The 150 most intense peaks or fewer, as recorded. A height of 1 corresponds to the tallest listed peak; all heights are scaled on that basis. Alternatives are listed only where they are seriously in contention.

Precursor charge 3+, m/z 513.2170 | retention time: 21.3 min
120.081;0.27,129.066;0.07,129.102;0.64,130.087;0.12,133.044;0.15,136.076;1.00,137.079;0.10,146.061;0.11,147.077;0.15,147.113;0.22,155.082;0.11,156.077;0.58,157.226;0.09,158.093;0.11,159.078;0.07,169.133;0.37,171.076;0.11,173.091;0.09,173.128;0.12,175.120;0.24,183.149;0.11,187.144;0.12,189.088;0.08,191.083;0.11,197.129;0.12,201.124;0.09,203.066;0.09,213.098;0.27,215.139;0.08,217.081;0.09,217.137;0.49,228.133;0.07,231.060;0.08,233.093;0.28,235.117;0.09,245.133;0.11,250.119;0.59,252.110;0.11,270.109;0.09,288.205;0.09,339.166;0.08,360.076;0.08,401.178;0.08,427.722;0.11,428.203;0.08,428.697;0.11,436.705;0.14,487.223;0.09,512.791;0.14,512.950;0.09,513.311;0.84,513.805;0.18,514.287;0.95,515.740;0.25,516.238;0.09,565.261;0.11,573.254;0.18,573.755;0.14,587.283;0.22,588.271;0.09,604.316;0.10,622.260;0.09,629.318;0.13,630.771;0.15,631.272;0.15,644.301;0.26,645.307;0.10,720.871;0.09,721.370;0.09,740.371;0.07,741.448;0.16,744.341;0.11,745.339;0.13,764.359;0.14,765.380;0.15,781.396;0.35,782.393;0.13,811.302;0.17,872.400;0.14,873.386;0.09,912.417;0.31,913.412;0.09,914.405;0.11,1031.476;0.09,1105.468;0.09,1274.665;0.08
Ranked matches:
* NYDDGTQDRPYGH (near certain)
Modifications: none | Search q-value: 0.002 | Observed mass: 1536.629 Da
Ion assignments:
136.076 imm(Y)
137.079 imm(Y) M+1
156.077 y1+
213.098 y2+
250.119 a2+
436.705 y7++
487.223 y8++
515.740 y9++
516.238 y9++ M+1
573.254 y10++
573.755 y10++ M+1
622.260 y11-NH3++
629.318 y5+
630.771 y11++
631.272 y11++ M+1
744.341 y6+
872.400 y7+

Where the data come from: Sample details: organism: Turritopsis sp; material: cyst; treatment: mechanical injury. The digest was prepared with trypsin. The mass spectrometer used was LTQ Orbitrap, with HCD as the fragmentation method.